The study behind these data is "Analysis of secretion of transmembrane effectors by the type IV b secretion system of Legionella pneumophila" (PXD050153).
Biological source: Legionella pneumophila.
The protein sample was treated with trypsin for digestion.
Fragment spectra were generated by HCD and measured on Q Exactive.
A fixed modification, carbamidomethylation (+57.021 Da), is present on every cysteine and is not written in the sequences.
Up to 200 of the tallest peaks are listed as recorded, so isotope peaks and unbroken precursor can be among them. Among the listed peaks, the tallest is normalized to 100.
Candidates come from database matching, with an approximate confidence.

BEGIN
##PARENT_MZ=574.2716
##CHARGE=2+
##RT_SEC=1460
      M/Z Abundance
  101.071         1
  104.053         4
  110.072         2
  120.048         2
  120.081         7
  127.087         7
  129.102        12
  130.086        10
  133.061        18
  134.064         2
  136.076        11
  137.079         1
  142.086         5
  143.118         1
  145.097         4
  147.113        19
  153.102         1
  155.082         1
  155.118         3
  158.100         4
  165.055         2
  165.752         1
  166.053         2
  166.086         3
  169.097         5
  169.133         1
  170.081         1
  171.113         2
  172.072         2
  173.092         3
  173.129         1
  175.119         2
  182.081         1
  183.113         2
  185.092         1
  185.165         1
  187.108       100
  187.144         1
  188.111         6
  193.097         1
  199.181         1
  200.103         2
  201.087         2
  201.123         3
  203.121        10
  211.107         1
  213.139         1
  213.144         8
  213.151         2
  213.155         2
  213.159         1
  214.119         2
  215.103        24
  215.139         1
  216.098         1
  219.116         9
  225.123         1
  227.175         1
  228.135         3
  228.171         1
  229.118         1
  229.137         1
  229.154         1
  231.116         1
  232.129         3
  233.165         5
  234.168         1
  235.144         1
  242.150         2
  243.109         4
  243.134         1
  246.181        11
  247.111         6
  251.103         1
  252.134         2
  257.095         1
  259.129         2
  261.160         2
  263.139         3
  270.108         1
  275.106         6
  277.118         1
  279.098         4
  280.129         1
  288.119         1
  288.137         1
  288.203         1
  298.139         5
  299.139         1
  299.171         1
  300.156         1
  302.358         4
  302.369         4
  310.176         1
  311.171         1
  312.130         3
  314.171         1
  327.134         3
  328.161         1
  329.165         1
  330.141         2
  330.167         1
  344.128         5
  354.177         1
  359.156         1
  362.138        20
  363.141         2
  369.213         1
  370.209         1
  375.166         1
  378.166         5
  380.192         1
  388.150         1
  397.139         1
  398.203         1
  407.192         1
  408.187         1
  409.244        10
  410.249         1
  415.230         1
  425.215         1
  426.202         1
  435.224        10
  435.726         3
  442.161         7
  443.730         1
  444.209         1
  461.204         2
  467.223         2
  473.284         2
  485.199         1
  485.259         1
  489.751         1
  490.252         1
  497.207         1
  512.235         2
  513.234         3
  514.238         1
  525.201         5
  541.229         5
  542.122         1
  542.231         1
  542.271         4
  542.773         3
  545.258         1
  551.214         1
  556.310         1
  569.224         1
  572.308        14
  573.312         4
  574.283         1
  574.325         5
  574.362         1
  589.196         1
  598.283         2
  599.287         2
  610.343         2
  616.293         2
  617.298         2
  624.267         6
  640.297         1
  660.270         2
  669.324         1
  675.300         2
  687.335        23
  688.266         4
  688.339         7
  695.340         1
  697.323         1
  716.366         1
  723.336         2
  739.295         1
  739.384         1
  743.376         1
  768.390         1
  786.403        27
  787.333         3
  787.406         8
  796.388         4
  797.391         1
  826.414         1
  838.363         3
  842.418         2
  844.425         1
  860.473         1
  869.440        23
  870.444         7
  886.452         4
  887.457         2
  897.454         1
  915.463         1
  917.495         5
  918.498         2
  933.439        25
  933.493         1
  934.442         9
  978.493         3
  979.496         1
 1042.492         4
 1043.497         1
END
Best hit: DVM[Oxidation]VDYYVK (confidence 0.99)
Elemental formula: C52H78N10O17S
Error: +1.7 ppm
Observed mass: 1146.529 Da
Order taken from the database: D1-V2
Explained peaks:
m/z 104.053: immonium M
m/z 129.102: y1-H2O
m/z 130.086: y1-NH3
m/z 136.076: immonium Y
m/z 137.079: immonium Y isotope
m/z 147.113: y1
m/z 187.108: a2
m/z 188.111: a2 isotope
m/z 215.103: b2
m/z 219.116: int. VM[Oxidation]-CO
m/z 228.171: y2-H2O
m/z 229.154: y2-NH3
m/z 235.144: int. YV-CO
m/z 246.181: y2
m/z 247.111: int. VM[Oxidation]
m/z 251.103: int. DY-CO
m/z 263.139: int. YV
m/z 279.098: int. DY
m/z 298.139: b3-CH4SO
m/z 299.139: int. YY-CO
m/z 327.134: int. YY
m/z 344.128: b3-H2O
m/z 362.138: b3
m/z 363.141: b3 isotope
m/z 378.166: int. VDY
m/z 409.244: y3
m/z 410.249: y3 isotope
m/z 426.202: int. YYV
m/z 435.224: y7-CH4SO++
m/z 435.726: y7-CH4SO++ isotope
m/z 442.161: int. DYY
m/z 461.204: b4
m/z 467.223: y7++
m/z 512.235: b5-CH4SO
m/z 525.201: int. M[Oxidation]VDY
m/z 541.229: int. VDYY
m/z 542.231: int. VDYY isotope
m/z 542.271: precursor-CH4SO++
m/z 542.773: precursor-CH4SO++ isotope
m/z 572.308: y4
m/z 573.312: y4 isotope
m/z 669.324: y5-H2O
m/z 675.300: b6-CH4SO
m/z 687.335: y5
m/z 688.339: y5 isotope
m/z 739.295: b6
m/z 768.390: y6-H2O
m/z 786.403: y6
m/z 787.406: y6 isotope
m/z 838.363: b7-CH4SO
m/z 869.440: y7-CH4SO
m/z 870.444: y7-CH4SO isotope
m/z 933.439: y7
m/z 934.442: y7 isotope